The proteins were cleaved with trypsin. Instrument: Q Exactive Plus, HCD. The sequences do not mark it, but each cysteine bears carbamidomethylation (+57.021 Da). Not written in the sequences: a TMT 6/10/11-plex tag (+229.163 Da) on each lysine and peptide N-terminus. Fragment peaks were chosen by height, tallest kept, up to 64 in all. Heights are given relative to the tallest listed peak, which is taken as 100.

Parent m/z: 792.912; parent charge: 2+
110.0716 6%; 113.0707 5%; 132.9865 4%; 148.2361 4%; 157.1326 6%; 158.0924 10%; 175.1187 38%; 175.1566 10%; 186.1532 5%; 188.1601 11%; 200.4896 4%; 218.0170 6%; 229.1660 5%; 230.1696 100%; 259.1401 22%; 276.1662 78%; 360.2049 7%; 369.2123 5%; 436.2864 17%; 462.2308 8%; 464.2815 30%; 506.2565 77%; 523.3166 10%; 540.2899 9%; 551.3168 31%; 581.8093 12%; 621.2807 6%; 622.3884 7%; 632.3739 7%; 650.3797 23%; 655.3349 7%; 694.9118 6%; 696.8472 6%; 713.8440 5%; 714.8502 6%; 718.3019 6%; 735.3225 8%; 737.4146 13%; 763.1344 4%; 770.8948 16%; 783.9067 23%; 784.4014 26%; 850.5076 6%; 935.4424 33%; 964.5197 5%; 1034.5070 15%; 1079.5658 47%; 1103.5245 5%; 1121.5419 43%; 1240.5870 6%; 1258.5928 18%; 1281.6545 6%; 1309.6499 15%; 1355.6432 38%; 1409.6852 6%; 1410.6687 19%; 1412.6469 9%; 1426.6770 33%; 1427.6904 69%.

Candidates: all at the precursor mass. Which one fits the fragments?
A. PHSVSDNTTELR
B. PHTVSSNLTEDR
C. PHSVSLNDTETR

PHSVSLNDTETR, option C.

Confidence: almost certain, 99%
Peak annotations: imm H (110.0716), y_1-NH3 (158.0924), y_1 (175.1187), cleaved tag (230.1696), y_2-NH3 (259.1401), y_2 (276.1662), a_2 (436.2864), b_2 (464.2815), y_4 (506.2565), a_3 (523.3166), b_8++ (540.2899), b_3 (551.3168), b_9-H2O++ (581.8093), y_5 (621.2807), a_4 (622.3884), b_4-H2O (632.3739), b_4 (650.3797), b_10++ (655.3349), b_11-H2O++ (696.8472), y_6-NH3 (718.3019), y_6 (735.3225), b_5 (737.4146), precursor-H2O++ (783.9067), precursor-NH3++ (784.4014), b_6 (850.5076), y_8 (935.4424), y_9 (1034.5070), b_8 (1079.5658), y_10-H2O (1103.5245), y_10 (1121.5419), y_11-H2O (1240.5870), y_11 (1258.5928), a_10 (1281.6545), b_10 (1309.6499)